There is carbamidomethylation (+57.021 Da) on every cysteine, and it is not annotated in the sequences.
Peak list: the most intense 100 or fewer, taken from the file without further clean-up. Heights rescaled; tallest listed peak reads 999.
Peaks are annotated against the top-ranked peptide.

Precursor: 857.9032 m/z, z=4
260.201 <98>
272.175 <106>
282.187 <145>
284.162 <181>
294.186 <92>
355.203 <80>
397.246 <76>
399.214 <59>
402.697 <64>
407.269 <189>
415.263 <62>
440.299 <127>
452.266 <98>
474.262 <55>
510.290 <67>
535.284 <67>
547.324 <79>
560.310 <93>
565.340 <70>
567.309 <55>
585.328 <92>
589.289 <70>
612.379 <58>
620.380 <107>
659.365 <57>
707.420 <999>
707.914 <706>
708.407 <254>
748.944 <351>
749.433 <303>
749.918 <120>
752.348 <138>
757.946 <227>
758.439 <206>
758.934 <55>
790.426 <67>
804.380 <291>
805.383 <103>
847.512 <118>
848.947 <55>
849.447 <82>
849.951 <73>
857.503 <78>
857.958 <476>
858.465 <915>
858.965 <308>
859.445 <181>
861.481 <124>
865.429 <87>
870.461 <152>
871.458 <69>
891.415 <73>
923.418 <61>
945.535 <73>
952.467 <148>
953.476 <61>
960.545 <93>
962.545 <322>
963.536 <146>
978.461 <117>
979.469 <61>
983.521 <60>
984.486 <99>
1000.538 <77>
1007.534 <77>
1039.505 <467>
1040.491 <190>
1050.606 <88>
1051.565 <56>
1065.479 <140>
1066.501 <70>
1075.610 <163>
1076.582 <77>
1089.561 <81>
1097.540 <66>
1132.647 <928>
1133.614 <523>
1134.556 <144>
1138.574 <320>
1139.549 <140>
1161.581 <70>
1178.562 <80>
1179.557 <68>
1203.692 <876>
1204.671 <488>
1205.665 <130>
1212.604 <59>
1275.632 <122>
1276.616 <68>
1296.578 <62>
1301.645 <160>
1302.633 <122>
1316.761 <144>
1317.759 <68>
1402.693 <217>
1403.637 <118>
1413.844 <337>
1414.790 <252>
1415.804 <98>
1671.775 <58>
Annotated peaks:
  260.201 y2 +LK
  510.290 y4 +YS
  983.521 y8
  1212.604 y10 +DN
Best hit: SSWVMTCAYAPSGNFVACGGLDNICSIYSLK (confidence 0.60); alternatively another sequence or form (confidence 0.40)

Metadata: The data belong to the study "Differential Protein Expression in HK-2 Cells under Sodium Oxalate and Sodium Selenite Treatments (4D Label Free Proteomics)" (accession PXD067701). Sample organism: Homo sapiens. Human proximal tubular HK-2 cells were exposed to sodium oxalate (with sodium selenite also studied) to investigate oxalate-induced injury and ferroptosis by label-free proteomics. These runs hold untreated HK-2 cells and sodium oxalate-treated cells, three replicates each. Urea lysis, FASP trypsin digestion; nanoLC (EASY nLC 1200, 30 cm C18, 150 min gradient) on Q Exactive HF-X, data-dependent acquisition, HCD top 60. The peptides come from proteins digested with trypsin. Fragmentation | HCD.